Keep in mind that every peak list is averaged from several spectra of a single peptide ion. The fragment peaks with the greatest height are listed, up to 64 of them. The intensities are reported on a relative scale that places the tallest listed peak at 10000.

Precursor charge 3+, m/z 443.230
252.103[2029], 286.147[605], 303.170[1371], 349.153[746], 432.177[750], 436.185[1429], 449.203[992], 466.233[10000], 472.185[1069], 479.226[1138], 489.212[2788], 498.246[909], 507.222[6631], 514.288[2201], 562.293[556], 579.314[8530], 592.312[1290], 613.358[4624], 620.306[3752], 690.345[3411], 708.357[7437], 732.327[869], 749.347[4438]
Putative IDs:
1. NHPSALEIYQR - confident
Mods: none | Elemental formula: C58H90N18O18 | Bonds covered: 8 of 10
What each peak is: 466.233 is y3; 579.314 is y4; 708.357 is y5; 507.222 is b5; 749.347 is b7; 620.306 is b6; 690.345 is y5-18; 489.212 is b5-18; 252.103 is b2; 436.185 is b4; 303.170 is y2; 592.312 is a6; 479.226 is a5; 449.203 is y3-17; 498.246 is PSALE internal; 732.327 is b7-17; 349.153 is b3; 286.147 is y2-17; 562.293 is y4-17

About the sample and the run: Organism: Zea mays. The method of fragmentation was CID.